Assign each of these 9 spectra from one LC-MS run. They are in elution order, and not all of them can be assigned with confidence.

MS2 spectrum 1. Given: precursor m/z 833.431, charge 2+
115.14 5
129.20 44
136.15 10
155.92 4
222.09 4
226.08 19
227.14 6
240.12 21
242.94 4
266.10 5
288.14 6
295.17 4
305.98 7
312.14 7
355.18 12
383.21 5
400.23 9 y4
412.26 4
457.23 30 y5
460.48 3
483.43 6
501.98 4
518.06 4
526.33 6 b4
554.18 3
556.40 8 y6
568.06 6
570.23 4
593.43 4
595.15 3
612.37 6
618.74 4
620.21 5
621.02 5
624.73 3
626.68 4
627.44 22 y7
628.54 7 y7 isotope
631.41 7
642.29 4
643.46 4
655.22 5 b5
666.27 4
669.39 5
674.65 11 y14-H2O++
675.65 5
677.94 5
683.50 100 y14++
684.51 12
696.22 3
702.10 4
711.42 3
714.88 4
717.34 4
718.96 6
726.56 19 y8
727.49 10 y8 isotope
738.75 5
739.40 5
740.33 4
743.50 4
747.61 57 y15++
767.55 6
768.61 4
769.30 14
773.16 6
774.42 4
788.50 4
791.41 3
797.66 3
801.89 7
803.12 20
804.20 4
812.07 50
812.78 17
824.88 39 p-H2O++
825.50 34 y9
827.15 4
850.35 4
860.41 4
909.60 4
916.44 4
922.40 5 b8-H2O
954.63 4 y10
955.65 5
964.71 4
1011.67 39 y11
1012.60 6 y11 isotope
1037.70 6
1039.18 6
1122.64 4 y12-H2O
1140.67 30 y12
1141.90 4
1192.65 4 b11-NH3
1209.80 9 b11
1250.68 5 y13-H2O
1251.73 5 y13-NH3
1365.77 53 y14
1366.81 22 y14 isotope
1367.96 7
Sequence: (carb)-EKPQEGEVVAVGPGAR - 0.65; alternatively EK(carb)PQEGEVVAVGPGAR - 0.05
Localization is not certain.

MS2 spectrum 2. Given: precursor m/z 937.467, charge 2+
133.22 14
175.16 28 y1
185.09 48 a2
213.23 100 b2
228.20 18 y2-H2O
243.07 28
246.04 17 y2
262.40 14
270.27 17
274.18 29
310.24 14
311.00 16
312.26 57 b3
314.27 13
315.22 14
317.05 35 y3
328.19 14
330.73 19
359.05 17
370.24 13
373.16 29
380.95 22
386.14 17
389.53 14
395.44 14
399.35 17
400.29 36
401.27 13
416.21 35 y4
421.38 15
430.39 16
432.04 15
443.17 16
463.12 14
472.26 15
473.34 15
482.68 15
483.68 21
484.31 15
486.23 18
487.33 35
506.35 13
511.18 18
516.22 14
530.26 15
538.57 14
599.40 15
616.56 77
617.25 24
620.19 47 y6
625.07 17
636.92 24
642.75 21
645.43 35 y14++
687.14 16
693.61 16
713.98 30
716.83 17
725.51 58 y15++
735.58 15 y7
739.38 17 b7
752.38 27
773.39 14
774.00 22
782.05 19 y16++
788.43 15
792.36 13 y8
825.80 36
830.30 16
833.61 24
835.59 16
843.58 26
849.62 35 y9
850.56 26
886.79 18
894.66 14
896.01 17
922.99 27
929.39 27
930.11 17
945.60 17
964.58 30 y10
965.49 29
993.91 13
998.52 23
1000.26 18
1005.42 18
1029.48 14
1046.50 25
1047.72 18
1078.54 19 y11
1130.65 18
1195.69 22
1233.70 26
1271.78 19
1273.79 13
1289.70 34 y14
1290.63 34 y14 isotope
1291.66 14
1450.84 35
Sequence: VLVLC(cam)GPGNN(deam)GGDGFVAAR - 0.95
Chemical formula: C80H128N24O26S | Bond coverage: 15 of 18 | Source protein: Bifunctional NAD(P)H-hydrate repair enzyme (nnrD, B7KNQ1) | Residues the ladder does not order: V1-L2, G6-P7, G14-F15

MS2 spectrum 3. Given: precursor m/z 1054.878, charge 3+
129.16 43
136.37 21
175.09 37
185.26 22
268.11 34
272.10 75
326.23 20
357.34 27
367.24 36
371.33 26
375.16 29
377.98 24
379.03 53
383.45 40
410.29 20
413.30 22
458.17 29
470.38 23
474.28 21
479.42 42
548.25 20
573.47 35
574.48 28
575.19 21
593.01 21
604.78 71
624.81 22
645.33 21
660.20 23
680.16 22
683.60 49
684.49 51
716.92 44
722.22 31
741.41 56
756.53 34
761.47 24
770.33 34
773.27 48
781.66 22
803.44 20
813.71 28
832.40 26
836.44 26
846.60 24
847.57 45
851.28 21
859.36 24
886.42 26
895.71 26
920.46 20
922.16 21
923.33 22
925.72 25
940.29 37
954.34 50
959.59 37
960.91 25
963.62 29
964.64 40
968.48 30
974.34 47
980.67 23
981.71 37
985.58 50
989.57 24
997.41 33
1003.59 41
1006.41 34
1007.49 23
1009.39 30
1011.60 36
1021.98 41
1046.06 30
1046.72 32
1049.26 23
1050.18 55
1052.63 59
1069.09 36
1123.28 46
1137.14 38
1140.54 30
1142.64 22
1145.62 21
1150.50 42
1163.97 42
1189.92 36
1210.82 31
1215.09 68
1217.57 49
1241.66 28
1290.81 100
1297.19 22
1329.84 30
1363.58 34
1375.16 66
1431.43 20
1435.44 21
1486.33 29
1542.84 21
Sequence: unassigned

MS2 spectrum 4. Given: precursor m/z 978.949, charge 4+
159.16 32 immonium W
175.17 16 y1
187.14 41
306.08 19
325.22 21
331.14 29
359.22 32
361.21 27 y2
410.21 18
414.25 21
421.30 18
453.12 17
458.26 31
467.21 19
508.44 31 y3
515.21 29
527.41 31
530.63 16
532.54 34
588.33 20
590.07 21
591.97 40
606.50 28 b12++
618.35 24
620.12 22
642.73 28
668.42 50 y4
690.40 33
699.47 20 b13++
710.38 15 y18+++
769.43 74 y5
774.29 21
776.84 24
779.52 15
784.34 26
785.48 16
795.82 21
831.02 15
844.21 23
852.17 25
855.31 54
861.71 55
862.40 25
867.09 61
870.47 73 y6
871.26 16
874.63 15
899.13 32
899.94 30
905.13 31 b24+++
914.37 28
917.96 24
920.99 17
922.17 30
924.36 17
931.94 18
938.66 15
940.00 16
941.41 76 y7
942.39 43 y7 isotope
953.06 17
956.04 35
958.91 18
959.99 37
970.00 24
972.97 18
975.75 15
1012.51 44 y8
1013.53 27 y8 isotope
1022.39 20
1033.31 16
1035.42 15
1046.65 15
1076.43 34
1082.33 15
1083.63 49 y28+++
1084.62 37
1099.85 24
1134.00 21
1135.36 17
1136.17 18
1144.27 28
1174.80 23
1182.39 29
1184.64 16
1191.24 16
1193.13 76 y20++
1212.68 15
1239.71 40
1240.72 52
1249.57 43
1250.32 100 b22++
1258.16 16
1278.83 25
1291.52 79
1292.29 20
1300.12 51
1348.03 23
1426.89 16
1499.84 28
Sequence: IGEVHEGAATMDWMEQEQER(cit)GITITSAATTC(cam)FWR - 0.55; alternatively IGEVHEGAATMDWMEQEQERGITITSAATTC(cam)FWR at M+1 - 0.25; alternatively IGEVHEGAATMDWMEQ(deam)EQERGITITSAATTC(cam)FWR - 0.05; alternatively IGEVHEGAATMDWMEQEQ(deam)ERGITITSAATTC(cam)FWR - 0.05
Source protein: Elongation factor G (fusA, A9W4P8)

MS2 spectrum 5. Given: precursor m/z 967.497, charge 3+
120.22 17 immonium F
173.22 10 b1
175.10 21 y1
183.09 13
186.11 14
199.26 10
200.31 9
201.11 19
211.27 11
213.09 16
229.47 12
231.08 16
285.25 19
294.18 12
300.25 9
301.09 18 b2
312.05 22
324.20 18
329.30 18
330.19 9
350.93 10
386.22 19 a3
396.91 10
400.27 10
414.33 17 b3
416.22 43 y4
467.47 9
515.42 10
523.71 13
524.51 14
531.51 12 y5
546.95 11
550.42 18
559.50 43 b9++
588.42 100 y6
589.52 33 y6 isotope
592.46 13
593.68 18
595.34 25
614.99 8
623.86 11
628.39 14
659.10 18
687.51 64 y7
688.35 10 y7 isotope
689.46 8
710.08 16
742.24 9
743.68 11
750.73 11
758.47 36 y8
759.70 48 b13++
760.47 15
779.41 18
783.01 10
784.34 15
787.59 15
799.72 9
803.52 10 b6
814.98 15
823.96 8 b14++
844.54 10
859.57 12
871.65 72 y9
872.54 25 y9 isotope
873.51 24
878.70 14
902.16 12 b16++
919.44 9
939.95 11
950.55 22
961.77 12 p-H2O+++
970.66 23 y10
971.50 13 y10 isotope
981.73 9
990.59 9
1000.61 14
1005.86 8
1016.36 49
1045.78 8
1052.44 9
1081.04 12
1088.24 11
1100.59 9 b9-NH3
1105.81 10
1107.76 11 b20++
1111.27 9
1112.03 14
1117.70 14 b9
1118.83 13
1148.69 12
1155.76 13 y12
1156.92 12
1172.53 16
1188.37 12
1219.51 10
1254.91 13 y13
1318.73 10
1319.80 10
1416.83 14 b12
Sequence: (carb)-EQIKNFGQEAEVTEVGQVLAVGDGIAR - 0.80

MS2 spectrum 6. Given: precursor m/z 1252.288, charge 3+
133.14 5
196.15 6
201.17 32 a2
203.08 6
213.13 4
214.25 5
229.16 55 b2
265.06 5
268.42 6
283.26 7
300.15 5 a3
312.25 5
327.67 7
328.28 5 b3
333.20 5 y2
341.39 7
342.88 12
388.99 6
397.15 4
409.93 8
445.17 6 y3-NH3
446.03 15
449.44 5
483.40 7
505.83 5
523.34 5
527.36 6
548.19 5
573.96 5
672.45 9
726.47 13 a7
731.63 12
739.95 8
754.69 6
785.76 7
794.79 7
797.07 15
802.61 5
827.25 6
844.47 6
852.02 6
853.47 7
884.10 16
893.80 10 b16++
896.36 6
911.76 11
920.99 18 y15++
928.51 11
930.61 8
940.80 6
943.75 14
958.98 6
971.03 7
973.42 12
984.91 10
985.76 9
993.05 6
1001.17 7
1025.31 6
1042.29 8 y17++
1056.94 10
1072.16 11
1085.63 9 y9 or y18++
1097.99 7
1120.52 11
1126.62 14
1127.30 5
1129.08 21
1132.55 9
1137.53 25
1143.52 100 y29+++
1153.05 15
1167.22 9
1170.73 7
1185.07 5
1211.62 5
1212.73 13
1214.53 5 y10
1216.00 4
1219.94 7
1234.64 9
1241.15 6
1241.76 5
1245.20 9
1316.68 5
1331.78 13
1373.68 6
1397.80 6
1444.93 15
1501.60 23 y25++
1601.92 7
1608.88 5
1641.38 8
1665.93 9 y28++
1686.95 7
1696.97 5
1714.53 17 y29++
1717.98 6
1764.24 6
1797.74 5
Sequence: DLVPDLTNFYAQHASIEPWLQ(deam)TETPAPEKEWK - 0.35; alternatively DLVPDLTNFYAQHASIEPWLQTETPAPEKEWK at M+1 - 0.10
The extra dalton could be deamidation or an isotope peak.

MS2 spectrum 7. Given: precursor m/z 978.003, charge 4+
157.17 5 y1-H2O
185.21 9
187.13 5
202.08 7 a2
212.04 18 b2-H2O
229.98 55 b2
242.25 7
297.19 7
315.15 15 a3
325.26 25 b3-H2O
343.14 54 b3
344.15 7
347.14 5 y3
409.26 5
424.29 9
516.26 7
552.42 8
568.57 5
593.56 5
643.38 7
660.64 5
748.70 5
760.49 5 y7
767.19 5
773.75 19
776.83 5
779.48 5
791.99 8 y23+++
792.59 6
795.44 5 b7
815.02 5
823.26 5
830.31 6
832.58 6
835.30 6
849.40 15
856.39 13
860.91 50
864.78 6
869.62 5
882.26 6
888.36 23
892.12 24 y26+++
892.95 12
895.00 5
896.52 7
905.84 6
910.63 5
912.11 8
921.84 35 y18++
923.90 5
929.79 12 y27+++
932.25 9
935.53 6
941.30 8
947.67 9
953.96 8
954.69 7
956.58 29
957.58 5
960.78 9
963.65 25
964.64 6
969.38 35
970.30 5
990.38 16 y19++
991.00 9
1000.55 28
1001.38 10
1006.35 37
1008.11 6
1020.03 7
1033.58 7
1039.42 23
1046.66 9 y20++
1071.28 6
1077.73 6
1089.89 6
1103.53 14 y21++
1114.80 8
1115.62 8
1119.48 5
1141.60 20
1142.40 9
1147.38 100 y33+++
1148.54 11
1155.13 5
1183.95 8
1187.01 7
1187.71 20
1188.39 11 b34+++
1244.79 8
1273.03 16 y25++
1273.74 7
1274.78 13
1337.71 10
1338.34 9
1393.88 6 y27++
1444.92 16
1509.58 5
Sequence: (carb)-DALQPNLVQTLEGNPALIHGGPFANIAHGC(cam)NSVIATR - 0.85
Chemical formula: C169H270N52O53S | Bond coverage: 14 of 36 | Source protein: Formate--tetrahydrofolate ligase (fhs, A9VZT0) | Residues the ladder does not order: D1-A2, P5-L7, V8-T10, G13-N14, P15-A16, G20-C30, N31-I34, A35-R37

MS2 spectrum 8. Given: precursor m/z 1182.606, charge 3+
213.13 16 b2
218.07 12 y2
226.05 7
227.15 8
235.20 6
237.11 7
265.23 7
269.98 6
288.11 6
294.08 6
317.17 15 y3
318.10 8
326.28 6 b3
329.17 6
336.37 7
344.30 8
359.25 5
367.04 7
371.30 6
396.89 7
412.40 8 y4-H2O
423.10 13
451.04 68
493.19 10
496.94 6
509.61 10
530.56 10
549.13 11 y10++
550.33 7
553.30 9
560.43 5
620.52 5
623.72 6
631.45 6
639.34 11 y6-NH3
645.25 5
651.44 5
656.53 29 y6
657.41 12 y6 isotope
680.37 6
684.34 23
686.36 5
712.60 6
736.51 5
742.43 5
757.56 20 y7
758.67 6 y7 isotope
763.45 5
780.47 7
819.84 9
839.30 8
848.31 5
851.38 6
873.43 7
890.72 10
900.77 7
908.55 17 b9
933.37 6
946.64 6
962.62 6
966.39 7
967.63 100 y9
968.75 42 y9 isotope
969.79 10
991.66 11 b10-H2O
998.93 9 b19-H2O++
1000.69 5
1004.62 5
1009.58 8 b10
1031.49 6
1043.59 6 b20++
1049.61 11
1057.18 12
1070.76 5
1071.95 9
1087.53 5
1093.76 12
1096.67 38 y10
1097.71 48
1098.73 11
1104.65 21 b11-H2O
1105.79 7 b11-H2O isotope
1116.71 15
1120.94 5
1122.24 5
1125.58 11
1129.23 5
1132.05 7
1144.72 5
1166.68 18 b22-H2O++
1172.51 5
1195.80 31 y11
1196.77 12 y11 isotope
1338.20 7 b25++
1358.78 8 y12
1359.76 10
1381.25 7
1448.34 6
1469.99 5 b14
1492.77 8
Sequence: IVLVNSNPATIMTDPDM(ox)ADATYVEPITPEIVAK at M+1 - 0.60; alternatively IVLVNSNPATIM(ox)TDPDMADATYVEPITPEIVAK at M+1 - 0.30
Localization is not certain.
Source protein: Carbamoyl phosphate synthase large chain (carB, A0AAX3WIG1)

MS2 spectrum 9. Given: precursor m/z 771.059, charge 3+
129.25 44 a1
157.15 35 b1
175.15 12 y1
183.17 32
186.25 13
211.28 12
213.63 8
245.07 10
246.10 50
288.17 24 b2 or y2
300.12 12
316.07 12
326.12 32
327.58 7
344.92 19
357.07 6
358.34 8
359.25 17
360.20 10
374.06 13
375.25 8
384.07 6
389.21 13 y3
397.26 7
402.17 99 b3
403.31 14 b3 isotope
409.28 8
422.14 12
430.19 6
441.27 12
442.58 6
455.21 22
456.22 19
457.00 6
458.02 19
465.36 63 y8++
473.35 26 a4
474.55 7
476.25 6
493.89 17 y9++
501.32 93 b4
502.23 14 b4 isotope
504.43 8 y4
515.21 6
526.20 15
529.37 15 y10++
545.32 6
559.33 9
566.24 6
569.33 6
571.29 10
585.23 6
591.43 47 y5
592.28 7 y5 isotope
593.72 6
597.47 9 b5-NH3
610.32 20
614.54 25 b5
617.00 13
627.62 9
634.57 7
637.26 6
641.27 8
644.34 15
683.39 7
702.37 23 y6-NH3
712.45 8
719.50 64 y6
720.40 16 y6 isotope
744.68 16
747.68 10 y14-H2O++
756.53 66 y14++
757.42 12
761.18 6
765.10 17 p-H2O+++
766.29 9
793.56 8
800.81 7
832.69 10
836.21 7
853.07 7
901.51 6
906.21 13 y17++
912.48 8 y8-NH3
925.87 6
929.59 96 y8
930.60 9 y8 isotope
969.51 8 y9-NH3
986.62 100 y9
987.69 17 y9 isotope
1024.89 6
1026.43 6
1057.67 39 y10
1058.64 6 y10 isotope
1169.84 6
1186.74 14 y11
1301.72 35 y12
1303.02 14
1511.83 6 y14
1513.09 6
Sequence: (carb)-IMNVIGEPIDEAGPIQSDTLR - 0.80

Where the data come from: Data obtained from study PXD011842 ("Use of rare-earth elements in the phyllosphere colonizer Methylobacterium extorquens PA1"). The sample comes from Methylorubrum extorquens PA1. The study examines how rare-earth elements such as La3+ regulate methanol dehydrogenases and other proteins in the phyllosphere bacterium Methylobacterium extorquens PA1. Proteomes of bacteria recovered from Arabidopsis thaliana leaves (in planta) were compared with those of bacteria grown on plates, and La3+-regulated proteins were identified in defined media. The sample: strain: PA1; material: bacterial cells. Protein digestion was performed with trypsin. Instrument used: Orbitrap Fusion. Fragmentation used: HCD. The fragment scans are low resolution (about ±0.5 m/z).